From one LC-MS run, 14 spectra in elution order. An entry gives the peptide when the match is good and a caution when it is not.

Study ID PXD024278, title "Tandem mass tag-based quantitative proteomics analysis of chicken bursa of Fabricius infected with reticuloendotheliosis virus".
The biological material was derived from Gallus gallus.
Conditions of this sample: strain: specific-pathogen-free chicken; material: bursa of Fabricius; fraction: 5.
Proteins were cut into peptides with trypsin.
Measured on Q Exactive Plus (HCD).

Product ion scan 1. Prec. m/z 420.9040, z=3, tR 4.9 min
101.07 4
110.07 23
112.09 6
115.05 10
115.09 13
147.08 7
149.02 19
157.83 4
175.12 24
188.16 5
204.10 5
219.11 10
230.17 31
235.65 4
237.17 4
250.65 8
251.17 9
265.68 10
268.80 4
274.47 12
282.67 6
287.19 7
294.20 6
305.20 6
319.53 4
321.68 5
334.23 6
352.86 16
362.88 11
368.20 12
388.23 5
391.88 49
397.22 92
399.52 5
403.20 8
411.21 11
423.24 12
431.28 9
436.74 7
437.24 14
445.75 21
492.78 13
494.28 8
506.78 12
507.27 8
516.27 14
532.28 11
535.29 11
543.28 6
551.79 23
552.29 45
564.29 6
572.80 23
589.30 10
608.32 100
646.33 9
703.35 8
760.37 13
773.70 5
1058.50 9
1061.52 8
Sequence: none found

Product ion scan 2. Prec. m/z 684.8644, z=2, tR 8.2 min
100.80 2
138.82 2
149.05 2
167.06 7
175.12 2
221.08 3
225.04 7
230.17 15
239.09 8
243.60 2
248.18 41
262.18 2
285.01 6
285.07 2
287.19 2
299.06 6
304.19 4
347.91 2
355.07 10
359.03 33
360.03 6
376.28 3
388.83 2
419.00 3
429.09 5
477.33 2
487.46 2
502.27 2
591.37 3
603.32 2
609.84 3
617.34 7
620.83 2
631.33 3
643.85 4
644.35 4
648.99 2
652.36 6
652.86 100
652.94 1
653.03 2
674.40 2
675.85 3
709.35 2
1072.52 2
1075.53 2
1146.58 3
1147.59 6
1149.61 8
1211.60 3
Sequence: (+229.16)-GTNEM(+15.99)NTK(+229.16), probability 75%; alternatively none of these, probability 25%
Peak identities: 376.28 (y1), 477.33 (y2), 591.37 (y3), 287.19 (b1), 502.27 (b3), 631.33 (b4), 652.86 (precursor-64^2+), 675.85 (precursor-18^2+), 230.17 (cleaved tag)

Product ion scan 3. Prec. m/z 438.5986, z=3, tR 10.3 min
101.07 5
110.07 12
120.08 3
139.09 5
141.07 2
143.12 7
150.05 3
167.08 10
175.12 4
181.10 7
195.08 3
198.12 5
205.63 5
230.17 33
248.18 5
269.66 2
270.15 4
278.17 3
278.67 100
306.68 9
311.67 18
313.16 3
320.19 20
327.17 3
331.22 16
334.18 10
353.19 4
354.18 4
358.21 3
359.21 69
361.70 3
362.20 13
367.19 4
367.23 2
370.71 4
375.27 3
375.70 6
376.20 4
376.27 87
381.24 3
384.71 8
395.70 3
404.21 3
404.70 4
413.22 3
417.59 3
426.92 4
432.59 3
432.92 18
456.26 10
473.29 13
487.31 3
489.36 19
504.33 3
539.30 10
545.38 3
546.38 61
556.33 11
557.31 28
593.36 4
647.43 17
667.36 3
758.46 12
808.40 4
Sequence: (+229.16)-EHETVLK(+229.16), probability 25%; alternatively none of these, probability 75%
Peak identities: 376.27 (y1), 489.36 (y2), 359.21 (b1), 313.16 (b3^2+), 413.22 (b5^2+), 404.21 (b5-18^2+), 331.22 (a1), 432.59 (precursor-18^3+), 432.92 (precursor-17^3+), 110.07 (H immonium), 230.17 (cleaved tag)

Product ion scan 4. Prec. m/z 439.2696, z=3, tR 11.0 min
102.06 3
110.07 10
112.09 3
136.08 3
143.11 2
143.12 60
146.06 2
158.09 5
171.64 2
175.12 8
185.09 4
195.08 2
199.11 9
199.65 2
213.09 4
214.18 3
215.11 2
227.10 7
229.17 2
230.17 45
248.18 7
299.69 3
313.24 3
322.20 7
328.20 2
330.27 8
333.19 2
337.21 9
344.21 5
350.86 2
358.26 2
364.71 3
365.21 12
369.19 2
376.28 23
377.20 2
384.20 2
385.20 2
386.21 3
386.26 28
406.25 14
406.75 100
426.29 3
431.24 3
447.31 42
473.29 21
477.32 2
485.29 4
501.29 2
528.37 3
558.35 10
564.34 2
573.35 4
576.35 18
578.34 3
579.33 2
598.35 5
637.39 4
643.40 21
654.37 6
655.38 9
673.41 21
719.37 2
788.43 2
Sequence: unassigned

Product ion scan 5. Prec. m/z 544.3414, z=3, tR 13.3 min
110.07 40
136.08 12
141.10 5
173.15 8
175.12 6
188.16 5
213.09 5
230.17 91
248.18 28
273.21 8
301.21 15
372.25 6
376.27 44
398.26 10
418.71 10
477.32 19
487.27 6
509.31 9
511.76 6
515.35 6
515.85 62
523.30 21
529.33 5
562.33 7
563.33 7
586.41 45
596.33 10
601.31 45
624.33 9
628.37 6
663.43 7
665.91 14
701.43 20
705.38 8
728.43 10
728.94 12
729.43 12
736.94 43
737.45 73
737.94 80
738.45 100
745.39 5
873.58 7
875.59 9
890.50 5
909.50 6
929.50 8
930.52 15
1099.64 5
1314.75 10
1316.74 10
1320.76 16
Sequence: (+229.16)-AANDSK(+229.16)PIK(+229.16), probability 70%; alternatively none of these, probability 30%
Peak identities: 376.27 (y1), 586.41 (y3), 515.85 (y5^2+), 665.91 (y8^2+), 301.21 (b1), 372.25 (b2), 601.31 (b4), 523.30 (b6^2+), 628.37 (b8^2+), 273.21 (a1), 230.17 (cleaved tag)

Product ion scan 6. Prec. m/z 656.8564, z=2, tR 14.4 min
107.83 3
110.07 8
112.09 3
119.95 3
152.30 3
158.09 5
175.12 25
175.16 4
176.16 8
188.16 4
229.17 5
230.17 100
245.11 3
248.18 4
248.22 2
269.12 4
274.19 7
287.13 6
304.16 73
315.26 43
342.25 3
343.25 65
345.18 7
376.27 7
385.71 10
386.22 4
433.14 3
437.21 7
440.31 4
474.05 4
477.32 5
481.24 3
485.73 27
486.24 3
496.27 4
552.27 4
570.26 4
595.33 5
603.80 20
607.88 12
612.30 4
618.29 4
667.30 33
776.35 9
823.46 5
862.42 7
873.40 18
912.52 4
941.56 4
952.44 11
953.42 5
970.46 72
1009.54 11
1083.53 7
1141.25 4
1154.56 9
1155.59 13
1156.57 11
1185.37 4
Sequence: (+229.16)-LPPGTGAADER, probability 90%
Matched intensity: 64%
Source protein: RNA-binding protein 15 (RBM15, A0A8V1ABA2)
Order not fixed by the main ion series: G4-T5, G6-D9
Peak identities: 175.12 (y1), 304.16 (y2), 618.29 (y6), 776.35 (y8), 873.40 (y9), 437.21 (y9^2+), 970.46 (y10), 485.73 (y10^2+), 343.25 (b1), 440.31 (b2), 158.09 (y1-17), 287.13 (y2-17), 952.44 (y10-18), 315.26 (a1), 481.24 (int(PPGTGA)), 112.09 (R-17 immonium), 230.17 (cleaved tag)

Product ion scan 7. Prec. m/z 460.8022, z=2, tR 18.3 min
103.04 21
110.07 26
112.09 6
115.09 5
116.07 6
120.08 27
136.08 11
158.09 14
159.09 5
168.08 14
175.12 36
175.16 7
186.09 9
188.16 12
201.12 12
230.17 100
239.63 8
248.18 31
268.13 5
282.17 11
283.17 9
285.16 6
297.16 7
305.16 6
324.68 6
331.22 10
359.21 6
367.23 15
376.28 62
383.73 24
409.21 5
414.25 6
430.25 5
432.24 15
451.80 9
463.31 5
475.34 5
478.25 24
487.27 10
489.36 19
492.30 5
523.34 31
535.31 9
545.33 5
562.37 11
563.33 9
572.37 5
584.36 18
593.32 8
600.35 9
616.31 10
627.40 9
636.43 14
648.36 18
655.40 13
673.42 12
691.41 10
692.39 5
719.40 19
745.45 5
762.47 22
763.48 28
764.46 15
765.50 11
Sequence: no confident match

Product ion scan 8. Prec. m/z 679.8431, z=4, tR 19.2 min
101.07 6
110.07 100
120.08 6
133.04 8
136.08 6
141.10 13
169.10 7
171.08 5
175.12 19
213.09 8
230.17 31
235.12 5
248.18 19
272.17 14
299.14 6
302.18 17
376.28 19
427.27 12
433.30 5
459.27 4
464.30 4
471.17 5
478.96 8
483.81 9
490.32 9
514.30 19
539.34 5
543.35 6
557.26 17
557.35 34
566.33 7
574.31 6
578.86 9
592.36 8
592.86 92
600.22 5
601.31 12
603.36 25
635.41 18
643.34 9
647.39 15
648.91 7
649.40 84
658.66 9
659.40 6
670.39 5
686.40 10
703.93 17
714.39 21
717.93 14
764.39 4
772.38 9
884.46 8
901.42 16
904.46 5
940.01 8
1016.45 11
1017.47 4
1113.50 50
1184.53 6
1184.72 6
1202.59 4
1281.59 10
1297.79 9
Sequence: unidentified

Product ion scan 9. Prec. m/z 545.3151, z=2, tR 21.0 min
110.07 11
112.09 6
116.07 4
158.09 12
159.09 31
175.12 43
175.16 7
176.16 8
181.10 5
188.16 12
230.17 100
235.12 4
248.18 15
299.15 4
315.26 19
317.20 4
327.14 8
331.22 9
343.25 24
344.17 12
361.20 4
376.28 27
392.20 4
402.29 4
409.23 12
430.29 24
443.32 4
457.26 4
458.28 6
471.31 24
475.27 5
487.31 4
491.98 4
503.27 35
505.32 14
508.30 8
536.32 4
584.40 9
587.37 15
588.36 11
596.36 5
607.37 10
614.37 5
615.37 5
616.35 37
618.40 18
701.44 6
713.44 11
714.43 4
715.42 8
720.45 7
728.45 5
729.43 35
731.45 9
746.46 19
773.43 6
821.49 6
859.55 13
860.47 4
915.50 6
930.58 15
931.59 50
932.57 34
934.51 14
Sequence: (+229.16)-SGEILWR, probability 80%; alternatively none of these, probability 20%
Peak identities: 175.12 (y1), 361.20 (y2), 587.37 (y4), 773.43 (y6), 317.20 (b1), 503.27 (b3), 616.35 (b4), 729.43 (b5), 158.09 (y1-17), 344.17 (y2-17), 457.26 (y3-17), 475.27 (a3), 588.36 (a4), 701.44 (a5), 536.32 (precursor-18^2+), 112.09 (R-17 immonium), 159.09 (W immonium), 230.17 (cleaved tag)
Likely co-fragmented peptide: (+229.16)-TVPSTPTLVVPHR [z=3] - 409.23 (y3), 430.29 (b2), 508.30 (y4), 607.37 (y5), 614.37 (b4), 715.42 (b5), 720.45 (y6), 821.49 (y7)

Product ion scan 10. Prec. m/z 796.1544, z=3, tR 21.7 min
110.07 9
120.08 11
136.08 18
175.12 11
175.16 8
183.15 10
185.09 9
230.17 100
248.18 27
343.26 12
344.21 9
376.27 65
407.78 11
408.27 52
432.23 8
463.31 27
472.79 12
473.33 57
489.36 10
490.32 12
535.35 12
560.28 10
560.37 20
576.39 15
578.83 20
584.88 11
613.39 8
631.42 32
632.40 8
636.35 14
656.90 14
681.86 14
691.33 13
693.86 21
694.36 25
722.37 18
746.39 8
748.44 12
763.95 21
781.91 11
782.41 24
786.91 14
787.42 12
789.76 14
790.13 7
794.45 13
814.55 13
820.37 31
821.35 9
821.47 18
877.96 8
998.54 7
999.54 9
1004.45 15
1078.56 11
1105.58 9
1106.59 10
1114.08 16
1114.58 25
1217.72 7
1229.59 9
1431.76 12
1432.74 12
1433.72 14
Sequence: not identified

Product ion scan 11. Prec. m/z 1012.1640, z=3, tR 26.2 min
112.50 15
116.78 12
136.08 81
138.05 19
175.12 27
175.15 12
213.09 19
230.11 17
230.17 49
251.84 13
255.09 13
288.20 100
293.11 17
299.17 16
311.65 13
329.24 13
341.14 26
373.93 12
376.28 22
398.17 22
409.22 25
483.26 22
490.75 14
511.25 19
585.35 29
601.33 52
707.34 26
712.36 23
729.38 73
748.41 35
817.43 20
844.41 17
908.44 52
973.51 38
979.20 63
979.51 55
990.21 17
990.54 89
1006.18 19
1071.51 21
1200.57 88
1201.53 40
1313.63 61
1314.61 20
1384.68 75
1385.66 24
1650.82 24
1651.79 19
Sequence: (+229.16)-VQQYC(+57.02)YELAPDQGLQPADQPTDLR, probability 99%
Matched intensity: 59%
Order not fixed by the main ion series: P10-A17, P20-D22
Peak identities: 175.12 (y1), 288.20 (y2), 601.33 (y5), 729.38 (y6), 844.41 (y7), 1650.82 (y15), 329.24 (b1), 585.35 (b3), 748.41 (b4), 908.44 (b5), 1071.51 (b6), 1200.57 (b7), 1313.63 (b8), 1384.68 (b9), 712.36 (y6-17), 213.09 (int(PD)), 293.11 (int(YE)), 299.17 (int(QGL)), 341.14 (int(PDQ)), 398.17 (int(PDQG)), 511.25 (int(PDQGL)), 136.08 (Y immonium), 230.17 (cleaved tag)

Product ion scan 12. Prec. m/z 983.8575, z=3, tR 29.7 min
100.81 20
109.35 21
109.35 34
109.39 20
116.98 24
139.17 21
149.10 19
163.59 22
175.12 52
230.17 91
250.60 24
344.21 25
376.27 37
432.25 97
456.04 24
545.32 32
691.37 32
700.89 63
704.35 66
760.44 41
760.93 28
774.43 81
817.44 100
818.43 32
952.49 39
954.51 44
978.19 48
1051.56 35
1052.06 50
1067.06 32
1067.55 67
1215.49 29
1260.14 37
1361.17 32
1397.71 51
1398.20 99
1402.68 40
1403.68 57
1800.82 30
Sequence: (+229.16)-NC(+57.02)TVLPEK(+229.16)FPVTQEMVADSLGR, probability 90%
Matched intensity: 53%
Source protein: Arachidonate 15-lipoxygenase type B (ALOX15B, A0A1L1RTQ1)
Order not fixed by the main ion series: C2-V4, P6-K8, P10-E14, M15-D18, S19-G21
Peak identities: 175.12 (y1), 432.25 (y4), 1402.68 (y13), 1067.06 (y17^2+), 344.21 (b1), 704.35 (b4), 817.44 (b5), 700.89 (b8^2+), 774.43 (b9^2+), 1051.56 (b14^2+), 978.19 (precursor-17^3+), 230.17 (cleaved tag), 1052.06 (b14^2+ 13C), 1067.55 (y17^2+ 13C), 1403.68 (y13 13C)

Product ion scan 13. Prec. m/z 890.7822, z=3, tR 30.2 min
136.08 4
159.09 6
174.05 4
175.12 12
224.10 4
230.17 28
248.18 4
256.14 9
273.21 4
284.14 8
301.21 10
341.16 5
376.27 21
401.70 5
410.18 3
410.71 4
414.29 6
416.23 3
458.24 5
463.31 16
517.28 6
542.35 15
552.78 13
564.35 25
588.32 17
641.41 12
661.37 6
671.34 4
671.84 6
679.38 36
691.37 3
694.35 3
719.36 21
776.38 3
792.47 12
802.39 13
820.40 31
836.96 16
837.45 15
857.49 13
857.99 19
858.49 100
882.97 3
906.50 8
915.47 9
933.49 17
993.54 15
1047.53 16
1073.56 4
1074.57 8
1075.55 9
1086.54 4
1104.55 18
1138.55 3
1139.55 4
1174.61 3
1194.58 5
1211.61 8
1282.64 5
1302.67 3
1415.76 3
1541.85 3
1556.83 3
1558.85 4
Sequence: not identified

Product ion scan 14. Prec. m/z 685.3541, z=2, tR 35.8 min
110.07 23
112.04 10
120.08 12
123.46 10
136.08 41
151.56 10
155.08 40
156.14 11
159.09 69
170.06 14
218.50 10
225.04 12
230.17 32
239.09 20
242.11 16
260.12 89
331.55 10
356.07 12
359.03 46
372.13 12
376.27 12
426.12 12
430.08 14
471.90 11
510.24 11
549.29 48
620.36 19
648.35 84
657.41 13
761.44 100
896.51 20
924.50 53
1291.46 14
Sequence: (+229.16)-DGFVLYWPGS, probability 85%; alternatively none of these, probability 15%
Matched intensity: 69%
Source protein: Unconventional myosin-Ig (MYO1G, Q5ZMC2)
Order not fixed by the main ion series: D1-F3, P8-S10
Peak identities: 260.12 (y3), 549.29 (b3), 648.35 (b4), 761.44 (b5), 924.50 (b6), 242.11 (y3-18), 620.36 (a4), 896.51 (a6), 155.08 (int(PG)), 120.08 (F immonium), 136.08 (Y immonium), 159.09 (W immonium), 230.17 (cleaved tag)